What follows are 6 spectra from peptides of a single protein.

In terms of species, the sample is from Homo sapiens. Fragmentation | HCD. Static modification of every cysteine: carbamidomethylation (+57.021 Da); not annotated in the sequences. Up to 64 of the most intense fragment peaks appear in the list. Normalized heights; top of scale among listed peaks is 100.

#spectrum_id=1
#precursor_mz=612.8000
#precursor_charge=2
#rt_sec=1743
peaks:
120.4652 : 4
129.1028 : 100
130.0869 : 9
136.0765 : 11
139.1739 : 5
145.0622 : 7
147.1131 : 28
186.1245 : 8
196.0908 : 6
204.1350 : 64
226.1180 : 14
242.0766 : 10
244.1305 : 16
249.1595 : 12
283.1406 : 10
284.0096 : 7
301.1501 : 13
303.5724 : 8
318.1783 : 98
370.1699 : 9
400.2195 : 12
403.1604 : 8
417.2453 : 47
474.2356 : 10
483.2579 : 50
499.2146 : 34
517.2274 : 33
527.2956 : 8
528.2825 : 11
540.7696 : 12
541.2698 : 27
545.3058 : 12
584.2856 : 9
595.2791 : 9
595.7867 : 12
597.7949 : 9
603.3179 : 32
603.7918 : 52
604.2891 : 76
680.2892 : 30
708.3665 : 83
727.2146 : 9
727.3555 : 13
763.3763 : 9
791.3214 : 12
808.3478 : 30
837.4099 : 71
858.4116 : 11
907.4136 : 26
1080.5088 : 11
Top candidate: GSDKEYQVNGK [almost certain, 99%]
Annotation: {"y1-H2O": 129.1028, "y1-NH3": 130.0869, "imm(Y)": 136.0765, "b2": 145.0622, "y1": 147.1131, "y2-H2O": 186.1245, "y2": 204.1350, "b3-H2O": 242.0766, "int DK": 244.1305, "y3-NH3": 301.1501, "y3": 318.1783, "b4-H2O": 370.1699, "y4-NH3": 400.2195, "y4": 417.2453, "y8^2": 483.2579, "b5-H2O": 499.2146, "b5": 517.2274, "y5-NH3": 528.2825, "y9^2": 540.7696, "y5": 545.3058, "y10^2": 584.2856, "prec-H2O^2": 603.7918, "prec-NH3^2": 604.2891, "b6": 680.2892, "y6": 708.3665, "b7-NH3": 791.3214, "b7": 808.3478, "y7": 837.4099, "b8": 907.4136}

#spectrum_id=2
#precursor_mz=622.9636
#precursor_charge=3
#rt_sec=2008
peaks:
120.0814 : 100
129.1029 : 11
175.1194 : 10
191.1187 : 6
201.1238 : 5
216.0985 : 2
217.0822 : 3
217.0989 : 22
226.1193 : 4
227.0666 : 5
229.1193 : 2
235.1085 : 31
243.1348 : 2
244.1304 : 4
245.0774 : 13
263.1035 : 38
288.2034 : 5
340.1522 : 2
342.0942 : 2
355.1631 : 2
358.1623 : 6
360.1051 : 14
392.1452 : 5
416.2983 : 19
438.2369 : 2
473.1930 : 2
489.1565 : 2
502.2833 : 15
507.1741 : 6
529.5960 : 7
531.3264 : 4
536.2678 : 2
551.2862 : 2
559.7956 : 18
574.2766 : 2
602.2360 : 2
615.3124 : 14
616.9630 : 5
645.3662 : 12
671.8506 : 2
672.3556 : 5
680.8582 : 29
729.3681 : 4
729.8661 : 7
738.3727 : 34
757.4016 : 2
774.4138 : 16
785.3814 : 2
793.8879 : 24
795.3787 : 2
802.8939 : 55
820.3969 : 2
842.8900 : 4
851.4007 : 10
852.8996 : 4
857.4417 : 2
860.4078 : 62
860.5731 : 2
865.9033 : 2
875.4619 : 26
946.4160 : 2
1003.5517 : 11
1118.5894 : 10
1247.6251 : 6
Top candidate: FDEDLEDKTENDKIR [almost certain, 99%]
Annotation: {"imm(F)": 120.0814, "y1": 175.1194, "int DL-CO": 201.1238, "int DE-CO": 217.0822, "int DE-H2O": 227.0666, "int DL": 229.1193, "a2": 235.1085, "int LE": 243.1348, "int DK": 244.1304, "int DE": 245.0774, "b2": 263.1035, "y2": 288.2034, "int EDL-H2O": 340.1522, "int DED-H2O": 342.0942, "int EDL": 358.1623, "int DED": 360.1051, "b3": 392.1452, "y3": 416.2983, "y7^2": 438.2369, "int DEDL": 473.1930, "y8^2": 502.2833, "b4": 507.1741, "y4": 531.3264, "y9-NH3^2": 551.2862, "y9^2": 559.7956, "y10-H2O^2": 615.3124, "prec-H2O^3": 616.9630, "y5": 645.3662, "y11-H2O^2": 671.8506, "y11^2": 680.8582, "y12-H2O^2": 729.3681, "y12-NH3^2": 729.8661, "y12^2": 738.3727, "y6": 774.4138, "y13-H2O^2": 793.8879, "y13^2": 802.8939, "y14-H2O^2": 851.4007, "y7-H2O": 857.4417, "y14^2": 860.4078, "y7": 875.4619, "y8": 1003.5517, "y9": 1118.5894, "y10": 1247.6251}

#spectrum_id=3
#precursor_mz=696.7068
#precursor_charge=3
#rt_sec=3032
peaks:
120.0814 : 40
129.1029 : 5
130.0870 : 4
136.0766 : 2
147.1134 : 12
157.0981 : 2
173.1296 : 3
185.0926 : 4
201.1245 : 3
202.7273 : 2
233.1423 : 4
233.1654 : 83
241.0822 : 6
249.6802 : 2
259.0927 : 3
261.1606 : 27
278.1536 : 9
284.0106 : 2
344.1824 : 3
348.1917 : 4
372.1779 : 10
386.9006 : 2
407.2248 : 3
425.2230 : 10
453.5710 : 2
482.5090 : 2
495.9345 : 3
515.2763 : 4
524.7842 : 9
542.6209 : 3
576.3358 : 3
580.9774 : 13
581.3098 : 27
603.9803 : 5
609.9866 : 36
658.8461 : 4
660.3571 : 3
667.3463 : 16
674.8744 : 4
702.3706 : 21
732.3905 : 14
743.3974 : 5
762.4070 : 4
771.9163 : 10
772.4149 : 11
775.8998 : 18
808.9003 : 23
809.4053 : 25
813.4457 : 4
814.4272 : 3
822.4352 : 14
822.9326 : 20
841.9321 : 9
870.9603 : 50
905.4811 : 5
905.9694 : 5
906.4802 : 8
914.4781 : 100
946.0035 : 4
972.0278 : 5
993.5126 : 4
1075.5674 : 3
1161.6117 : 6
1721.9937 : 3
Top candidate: FISPTGHSLRPLDLEFMK [almost certain, 99%]
Annotation: {"imm(F)": 120.0814, "y1-H2O": 129.1029, "y1-NH3": 130.0870, "y1": 147.1134, "int SP-CO": 157.0981, "int IS-CO": 173.1296, "int SP": 185.0926, "int IS": 201.1245, "a2": 233.1654, "b2": 261.1606, "y2": 278.1536, "b3": 348.1917, "y3": 425.2230, "y15^3": 580.9774, "y16^3": 609.9866, "y5": 667.3463, "y11^2": 674.8744, "b13-H2O^2": 702.3706, "y12^2": 743.3974, "y13^2": 771.9163, "y13^2 13C": 772.4149, "b8-H2O": 809.4053, "y14^2": 822.4352, "y14^2 13C": 822.9326, "y15^2": 870.9603, "y16-H2O^2": 905.4811, "b16^2": 905.9694, "y16^2": 914.4781}

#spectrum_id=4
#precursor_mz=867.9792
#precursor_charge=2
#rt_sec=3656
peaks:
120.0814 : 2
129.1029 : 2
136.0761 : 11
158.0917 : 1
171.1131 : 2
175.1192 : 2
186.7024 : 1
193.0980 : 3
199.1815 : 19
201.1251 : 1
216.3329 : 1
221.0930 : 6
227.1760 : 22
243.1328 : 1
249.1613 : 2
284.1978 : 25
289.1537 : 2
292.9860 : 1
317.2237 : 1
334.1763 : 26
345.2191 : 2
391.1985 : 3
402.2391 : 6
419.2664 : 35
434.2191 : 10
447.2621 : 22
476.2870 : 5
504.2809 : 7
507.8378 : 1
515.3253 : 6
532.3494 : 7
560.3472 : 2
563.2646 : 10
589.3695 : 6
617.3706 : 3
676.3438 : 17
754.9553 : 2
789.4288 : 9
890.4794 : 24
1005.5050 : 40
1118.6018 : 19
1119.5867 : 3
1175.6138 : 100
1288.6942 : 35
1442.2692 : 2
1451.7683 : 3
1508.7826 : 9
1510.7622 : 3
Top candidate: LLGYIGIDTIIEQMR [almost certain, 99%]
Annotation: {"imm(Y)": 136.0761, "y1-NH3": 158.0917, "int LG": 171.1131, "y1": 175.1192, "int GY-CO": 193.0980, "a2": 199.1815, "int GY": 221.0930, "b2": 227.1760, "int IE": 243.1328, "b3": 284.1978, "int LGY": 334.1763, "int GYIG": 391.1985, "a4": 419.2664, "y3": 434.2191, "b4": 447.2621, "a5": 532.3494, "b5": 560.3472, "y4": 563.2646, "a6": 589.3695, "b6": 617.3706, "y5": 676.3438, "y6": 789.4288, "y7": 890.4794, "y8": 1005.5050, "y9": 1118.6018, "y10": 1175.6138, "y11": 1288.6942, "y12": 1451.7683, "y13": 1508.7826}

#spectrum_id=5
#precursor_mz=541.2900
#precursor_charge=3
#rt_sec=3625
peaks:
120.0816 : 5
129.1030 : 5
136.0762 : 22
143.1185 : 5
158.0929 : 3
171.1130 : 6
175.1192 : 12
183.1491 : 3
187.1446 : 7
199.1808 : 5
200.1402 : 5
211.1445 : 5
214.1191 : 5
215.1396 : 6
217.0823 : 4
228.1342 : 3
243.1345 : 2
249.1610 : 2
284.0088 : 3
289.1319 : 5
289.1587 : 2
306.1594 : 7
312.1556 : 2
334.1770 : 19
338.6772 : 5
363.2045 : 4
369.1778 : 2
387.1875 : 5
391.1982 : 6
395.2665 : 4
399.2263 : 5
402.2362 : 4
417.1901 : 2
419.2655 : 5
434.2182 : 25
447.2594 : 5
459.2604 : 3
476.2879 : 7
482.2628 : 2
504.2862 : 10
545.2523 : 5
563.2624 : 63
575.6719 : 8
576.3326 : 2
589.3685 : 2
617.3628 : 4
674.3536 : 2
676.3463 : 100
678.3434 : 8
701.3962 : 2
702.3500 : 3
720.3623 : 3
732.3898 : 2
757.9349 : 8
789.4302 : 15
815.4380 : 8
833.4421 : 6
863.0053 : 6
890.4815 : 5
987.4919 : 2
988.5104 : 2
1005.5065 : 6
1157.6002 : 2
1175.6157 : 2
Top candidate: LGYIGIDTIIEQMR [highly likely, 90%]
Annotation: {"imm(Y)": 136.0762, "a2": 143.1185, "y1-NH3": 158.0929, "b2": 171.1130, "y1": 175.1192, "int TI-CO": 187.1446, "int TI": 215.1396, "int DT": 217.0823, "int IE": 243.1345, "y2-NH3": 289.1319, "y2": 306.1594, "b3": 334.1770, "y5^2": 338.6772, "int GIDT": 387.1875, "int GYIG": 391.1982, "int IGID": 399.2263, "y3-NH3": 417.1901, "a4": 419.2655, "y3": 434.2182, "b4": 447.2594, "a5": 476.2879, "b5": 504.2862, "y4-H2O": 545.2523, "y4": 563.2624, "a6": 589.3685, "b6": 617.3628, "y5": 676.3463, "b7": 732.3898, "y6": 789.4302, "b8-H2O": 815.4380, "b8": 833.4421, "y7": 890.4815, "y8-H2O": 987.4919, "y8": 1005.5065, "y10-H2O": 1157.6002, "y10": 1175.6157}

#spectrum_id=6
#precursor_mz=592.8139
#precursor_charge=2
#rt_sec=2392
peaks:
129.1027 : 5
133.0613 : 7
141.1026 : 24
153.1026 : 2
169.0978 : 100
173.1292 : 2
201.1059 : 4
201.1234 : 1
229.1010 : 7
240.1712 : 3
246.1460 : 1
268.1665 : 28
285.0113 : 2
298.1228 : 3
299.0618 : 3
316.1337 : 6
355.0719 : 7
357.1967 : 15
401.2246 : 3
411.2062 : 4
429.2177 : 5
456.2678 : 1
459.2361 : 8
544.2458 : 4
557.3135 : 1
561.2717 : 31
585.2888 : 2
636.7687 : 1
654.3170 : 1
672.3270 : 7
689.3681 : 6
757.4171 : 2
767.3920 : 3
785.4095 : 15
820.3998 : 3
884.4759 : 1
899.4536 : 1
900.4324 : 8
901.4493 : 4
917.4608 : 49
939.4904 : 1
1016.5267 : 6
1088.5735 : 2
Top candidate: PAVPMKPMSIN [almost certain, 99%]
Annotation: {"y1": 133.0613, "a2": 141.1026, "b2": 169.0978, "int SI-CO": 173.1292, "int PM-CO": 201.1059, "int SI": 201.1234, "int PM": 229.1010, "a3": 240.1712, "y2": 246.1460, "b3": 268.1665, "int PMS-H2O": 298.1228, "int PMS": 316.1337, "int PMK": 357.1967, "int PMSI": 429.2177, "int VPMK": 456.2678, "y8^2": 459.2361, "y5-NH3": 544.2458, "y5": 561.2717, "int PMKPM": 585.2888, "int PMKPMS": 672.3270, "y6": 689.3681, "y8-H2O": 899.4536, "y8-NH3": 900.4324, "y8": 917.4608, "b9": 939.4904, "y9": 1016.5267}

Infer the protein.
Neuronal-specific septin-3 (SEPTIN3, Q9UH03).

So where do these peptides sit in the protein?
PAVPMKPMSIN (25-35), LLGYIGIDTIIEQMR (38-52), LGYIGIDTIIEQMR (39-52), FISPTGHSLRPLDLEFMK (177-194), FDEDLEDKTENDKIR (241-255), GSDKEYQVNGK (265-275).

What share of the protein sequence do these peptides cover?
Together they cover 70 out of 358 residues (20%).